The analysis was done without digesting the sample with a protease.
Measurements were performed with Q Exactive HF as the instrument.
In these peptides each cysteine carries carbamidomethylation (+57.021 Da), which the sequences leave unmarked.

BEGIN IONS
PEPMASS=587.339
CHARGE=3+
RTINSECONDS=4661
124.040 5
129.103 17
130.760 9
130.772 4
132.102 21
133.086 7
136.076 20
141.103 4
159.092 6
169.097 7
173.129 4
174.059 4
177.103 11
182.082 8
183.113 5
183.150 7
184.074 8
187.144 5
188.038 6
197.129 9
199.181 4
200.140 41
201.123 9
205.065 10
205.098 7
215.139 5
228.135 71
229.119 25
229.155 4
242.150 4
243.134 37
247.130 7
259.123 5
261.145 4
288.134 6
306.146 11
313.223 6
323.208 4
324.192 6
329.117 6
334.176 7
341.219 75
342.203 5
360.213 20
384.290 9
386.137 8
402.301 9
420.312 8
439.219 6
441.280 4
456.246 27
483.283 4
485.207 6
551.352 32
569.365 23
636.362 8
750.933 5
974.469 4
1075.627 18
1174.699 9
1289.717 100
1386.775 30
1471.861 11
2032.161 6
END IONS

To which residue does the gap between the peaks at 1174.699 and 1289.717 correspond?
Observed 115.018, residue mass 115.027, matched to aspartate (D).

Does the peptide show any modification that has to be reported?
Nope.

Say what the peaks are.
b12 1289.717 | internal QLV 341.219 | b2 200.140 | y2-H2O 243.134 | b13 1386.775 | y1 132.102 | b10 1075.627 | b11 1174.699 | b12-H2O++ 636.362 | b2-NH3 183.113 | b4 441.280 | y2 261.145

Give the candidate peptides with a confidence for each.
{"KAQLVVIAHDVDPIEL": 0.95}

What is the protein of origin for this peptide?
Large ribosomal subunit protein eL8 (RPL7A, P62424), residues 151 to 166.

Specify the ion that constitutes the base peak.
The peak at m/z 1289.717 is the ion b12, which here means the first 12 residues (KAQLVVIAHDVD), charge 1+.